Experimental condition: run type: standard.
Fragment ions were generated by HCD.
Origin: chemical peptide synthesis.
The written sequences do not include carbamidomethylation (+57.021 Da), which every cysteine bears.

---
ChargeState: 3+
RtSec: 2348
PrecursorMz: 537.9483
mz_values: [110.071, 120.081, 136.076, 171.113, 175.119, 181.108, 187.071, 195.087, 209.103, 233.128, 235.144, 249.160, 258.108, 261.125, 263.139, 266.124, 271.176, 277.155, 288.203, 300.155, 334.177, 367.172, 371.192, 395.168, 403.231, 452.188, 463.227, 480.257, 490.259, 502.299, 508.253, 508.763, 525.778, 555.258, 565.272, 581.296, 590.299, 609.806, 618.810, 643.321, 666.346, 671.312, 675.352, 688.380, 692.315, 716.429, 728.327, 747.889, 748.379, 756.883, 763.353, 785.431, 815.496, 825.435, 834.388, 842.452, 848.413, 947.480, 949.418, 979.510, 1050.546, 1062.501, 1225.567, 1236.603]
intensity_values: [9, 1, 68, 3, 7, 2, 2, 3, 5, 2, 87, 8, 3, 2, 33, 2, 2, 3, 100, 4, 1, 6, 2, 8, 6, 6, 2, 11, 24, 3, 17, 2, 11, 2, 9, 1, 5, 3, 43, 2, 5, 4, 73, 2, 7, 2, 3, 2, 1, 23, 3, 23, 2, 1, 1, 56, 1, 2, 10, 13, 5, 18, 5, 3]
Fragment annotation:
110.07: immonium H
136.08: immonium Y
171.11: int LG
175.12: y(1)
181.11: int AH-CO
187.07: int GE
195.09: int HG
209.10: int AH
235.14: a(2)
249.16: int YL-CO
258.11: int GEA
263.14: b(2)
266.12: int AHG
271.18: y(2)-NH3
277.16: int YL
288.20: y(2)
300.16: int LGE
334.18: int YLG
371.19: int LGEA
395.17: int GEAH
403.23: y(3)
490.26: y(8) 2+
502.30: y(4)
525.78: y(9) 2+
581.30: y(10)-H2O 2+
590.30: y(10) 2+
609.81: y(11)-H2O 2+
618.81: y(11) 2+
666.35: y(12)-H2O 2+
675.35: y(12) 2+
688.38: y(5)
756.88: y(13) 2+
785.43: y(6)
842.45: y(7)
979.51: y(8)
1050.55: y(9)
1236.60: y(11)
Call: VYLGEAHGPWVDLR, 0.99
Theoretical neutral mass: 1610.8205 Da
Mass error: +1.6 ppm
Matched intensity: 84%
Bond coverage: 13 of 13